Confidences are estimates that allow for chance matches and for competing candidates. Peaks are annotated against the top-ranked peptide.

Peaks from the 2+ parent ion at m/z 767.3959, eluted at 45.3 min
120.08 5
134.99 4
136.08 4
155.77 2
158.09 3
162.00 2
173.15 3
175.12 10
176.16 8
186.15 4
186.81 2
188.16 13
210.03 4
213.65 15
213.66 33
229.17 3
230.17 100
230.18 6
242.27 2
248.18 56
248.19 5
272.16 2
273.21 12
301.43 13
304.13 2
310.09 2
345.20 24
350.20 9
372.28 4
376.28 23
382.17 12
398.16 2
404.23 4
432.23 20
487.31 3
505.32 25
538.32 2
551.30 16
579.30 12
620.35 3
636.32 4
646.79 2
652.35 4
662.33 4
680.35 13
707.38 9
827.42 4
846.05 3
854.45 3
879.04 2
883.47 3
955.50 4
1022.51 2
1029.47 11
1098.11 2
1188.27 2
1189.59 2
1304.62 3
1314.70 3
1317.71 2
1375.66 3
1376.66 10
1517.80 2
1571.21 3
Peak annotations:
ion	m/z
y1 +K[TMT6plex]	376.28
y2 +E	505.32
y3 +D	620.35
y4 +S	707.38
y5 +F	854.45
y6 +T	955.50
y8 +SF	1189.59
b1 +[TMT6plex]-D	345.20
b2 +S	432.23
b3 +F	579.30
b4 +T	680.35
b5 +F	827.42
b7 +SD	1029.47
y2-H2O	487.31
b4-H2O	662.33
a2	404.23
a3	551.30
a4	652.35
Imm-F	120.08
tag ion	230.17
Peptide candidates:
1. [TMT6plex]-DSFTFSDEK[TMT6plex] (0.99)
Mods: a TMT 6/10/11-plex tag on the N-terminus and a TMT 6/10/11-plex tag on K9
Chemical formula: C63[13C]8H106N12[15N]2O23
Calculated mass: 1532.7764 Da
Error: +0.5 ppm
Protein: Regulator of cell cycle RGCC (Rgcc, Q9DBX1)
Location: 86-94
Measured neutral mass: 1532.777 Da
Residues the ladder does not order: none

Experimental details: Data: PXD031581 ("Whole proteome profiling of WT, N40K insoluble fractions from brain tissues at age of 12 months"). Material from Mus musculus was analysed. Conditions of this sample: run type: fraction series; material: hippocampus; time: 12 months of age; extract: RIPA-insoluble fraction (8 M urea, 2% SDS); tmt mix: wild type and N40K transgenic; fraction: 36. Protease used: trypsin. These are HCD spectra acquired on Q Exactive HF.